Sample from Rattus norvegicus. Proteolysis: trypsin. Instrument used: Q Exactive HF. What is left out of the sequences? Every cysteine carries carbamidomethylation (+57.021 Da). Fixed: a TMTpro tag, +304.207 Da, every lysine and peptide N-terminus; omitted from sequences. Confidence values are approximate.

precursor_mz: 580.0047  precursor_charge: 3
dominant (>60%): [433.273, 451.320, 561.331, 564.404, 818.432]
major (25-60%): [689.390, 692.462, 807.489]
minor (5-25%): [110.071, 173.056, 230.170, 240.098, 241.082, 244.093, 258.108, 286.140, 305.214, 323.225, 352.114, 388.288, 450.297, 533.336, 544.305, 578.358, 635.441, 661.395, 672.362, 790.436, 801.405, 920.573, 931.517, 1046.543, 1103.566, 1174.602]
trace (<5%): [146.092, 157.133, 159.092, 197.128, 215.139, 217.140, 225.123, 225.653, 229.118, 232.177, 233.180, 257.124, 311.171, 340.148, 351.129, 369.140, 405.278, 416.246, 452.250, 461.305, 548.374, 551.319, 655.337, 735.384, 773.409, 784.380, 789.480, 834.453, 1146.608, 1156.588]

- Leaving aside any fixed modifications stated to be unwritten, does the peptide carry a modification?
  The answer is no.

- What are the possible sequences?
  QQQELDGALK
Confidence: 0.99
Runners-up: none close

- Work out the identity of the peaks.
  [(451.320, "y1+"), (564.404, "y2+"), (635.441, "y3+"), (692.462, "y4+"), (807.489, "y5+"), (920.573, "y6+"), (433.273, "b1+"), (561.331, "b2+"), (689.390, "b3+"), (818.432, "b4+"), (931.517, "b5+"), (1046.543, "b6+"), (1103.566, "b7+"), (1174.602, "b8+"), (789.480, "y5-H2O+"), (544.305, "b2-NH3+"), (672.362, "b3-NH3+"), (801.405, "b4-NH3+"), (1156.588, "b8-H2O+"), (405.278, "a1+"), (533.336, "a2+"), (661.395, "a3+"), (790.436, "a4+"), (1146.608, "a8+"), (173.056, "internal DG"), (229.118, "internal LD"), (240.098, "internal QE-H2O"), (244.093, "internal DGA"), (257.124, "internal QQ"), (258.108, "internal QE"), (286.140, "internal LDG"), (305.214, "whole tag")]

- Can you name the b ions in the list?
  b1, b2, b3, b4, b5, b6, b7 and b8.

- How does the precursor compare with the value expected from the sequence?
  Expected m/z 580.0045; deviation +0.3 ppm.